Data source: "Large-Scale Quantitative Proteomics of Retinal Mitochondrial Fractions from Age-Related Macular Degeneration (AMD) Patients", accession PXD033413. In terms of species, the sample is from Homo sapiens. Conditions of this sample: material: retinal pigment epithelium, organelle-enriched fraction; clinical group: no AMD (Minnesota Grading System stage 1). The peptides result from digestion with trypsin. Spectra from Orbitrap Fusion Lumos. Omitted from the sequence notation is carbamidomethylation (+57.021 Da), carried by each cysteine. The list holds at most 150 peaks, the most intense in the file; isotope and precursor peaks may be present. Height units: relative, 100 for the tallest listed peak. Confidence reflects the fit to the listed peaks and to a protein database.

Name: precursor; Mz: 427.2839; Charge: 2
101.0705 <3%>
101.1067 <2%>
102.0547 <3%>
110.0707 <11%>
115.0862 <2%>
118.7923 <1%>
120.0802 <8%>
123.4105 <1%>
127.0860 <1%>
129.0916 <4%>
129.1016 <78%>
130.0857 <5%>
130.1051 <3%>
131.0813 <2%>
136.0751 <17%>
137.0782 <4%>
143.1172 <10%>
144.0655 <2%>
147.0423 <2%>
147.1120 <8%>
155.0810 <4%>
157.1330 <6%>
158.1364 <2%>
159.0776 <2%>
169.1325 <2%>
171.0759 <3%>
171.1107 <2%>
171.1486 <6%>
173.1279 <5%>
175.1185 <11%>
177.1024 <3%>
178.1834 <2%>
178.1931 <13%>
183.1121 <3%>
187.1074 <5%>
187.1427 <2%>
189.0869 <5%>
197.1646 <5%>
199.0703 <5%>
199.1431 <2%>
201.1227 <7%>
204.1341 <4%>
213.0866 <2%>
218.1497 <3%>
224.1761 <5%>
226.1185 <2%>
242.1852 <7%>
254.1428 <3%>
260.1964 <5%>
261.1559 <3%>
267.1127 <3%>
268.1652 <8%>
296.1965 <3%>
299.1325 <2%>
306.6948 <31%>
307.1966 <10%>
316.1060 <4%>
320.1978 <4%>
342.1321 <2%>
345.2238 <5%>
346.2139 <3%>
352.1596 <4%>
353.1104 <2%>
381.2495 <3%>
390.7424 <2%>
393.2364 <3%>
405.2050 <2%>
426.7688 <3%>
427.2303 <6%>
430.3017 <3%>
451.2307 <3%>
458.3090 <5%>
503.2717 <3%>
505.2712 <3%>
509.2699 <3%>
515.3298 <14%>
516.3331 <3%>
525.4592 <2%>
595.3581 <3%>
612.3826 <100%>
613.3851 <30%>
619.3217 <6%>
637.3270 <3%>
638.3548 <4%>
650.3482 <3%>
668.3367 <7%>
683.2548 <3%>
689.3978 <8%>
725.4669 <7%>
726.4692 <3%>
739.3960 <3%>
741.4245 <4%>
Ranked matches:
1. KLPGIIGR, 0.99
PTMs: none
Formula: C39H72N12O9
Mass error: -1.5 ppm
Matched intensity: 40%
Cleavages seen: 6 of 7
Source protein: Histamine N-methyltransferase (HNMT, P50135)
Position in protein: 39-46
Neutral mass: 852.553 Da
Fragment ions: y1 at 175.1185, y3 at 345.2238, y4 at 458.3090, y5 at 515.3298, y6 at 612.3826, y6++ at 306.6948, y7 at 725.4669, b2 at 242.1852, y6-NH3 at 595.3581, b2-H2O at 224.1761, a1 at 101.1067, int LPG at 268.1652, int LPGI at 381.2495, y6++ 13C at 307.1966, y5 13C at 516.3331, y6 13C at 613.3851, y7 13C at 726.4692